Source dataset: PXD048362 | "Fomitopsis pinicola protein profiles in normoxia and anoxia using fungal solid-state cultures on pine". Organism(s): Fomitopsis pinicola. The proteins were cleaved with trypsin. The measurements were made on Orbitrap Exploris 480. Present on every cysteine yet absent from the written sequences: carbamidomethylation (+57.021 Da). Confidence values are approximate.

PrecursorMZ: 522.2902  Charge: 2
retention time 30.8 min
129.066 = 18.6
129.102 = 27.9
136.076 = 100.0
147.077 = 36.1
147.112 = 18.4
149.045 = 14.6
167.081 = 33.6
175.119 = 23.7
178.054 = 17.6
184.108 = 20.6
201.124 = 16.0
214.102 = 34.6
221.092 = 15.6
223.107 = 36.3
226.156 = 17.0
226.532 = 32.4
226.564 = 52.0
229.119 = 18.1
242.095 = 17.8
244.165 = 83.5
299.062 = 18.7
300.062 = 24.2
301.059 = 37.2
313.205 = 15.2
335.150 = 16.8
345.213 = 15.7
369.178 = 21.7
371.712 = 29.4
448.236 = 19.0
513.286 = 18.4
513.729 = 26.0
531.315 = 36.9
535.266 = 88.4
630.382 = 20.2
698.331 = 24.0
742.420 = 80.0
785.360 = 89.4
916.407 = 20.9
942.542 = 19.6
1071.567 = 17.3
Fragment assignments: 147.112: y1; 244.165: y2; 345.213: y3; 531.315: y5; 630.382: y6; 129.102: y1-H2O; 226.156: y2-H2O; 513.286: p-H2O^2
Proposed peptides:
#1 QGDLVSVTPK, firm
Chemical formula: C45H78N12O16
Calculated mass: 1042.5659 Da
Precursor mass error: -0.0 ppm
Intensity explained: 19%
Backbone bonds with an ion: 5 of 9
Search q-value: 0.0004
From protein: GST N-terminal domain-containing protein (FOMPIDRAFT_1035256, S8FZQ2)
Likely co-fragmented peptide: QMSYSLCR (2+, m/z 522.73): 175.119: y1; 335.150: y2; 448.236: y3; 535.266: y4; 698.331: y5; 785.360: y6; 916.407: y7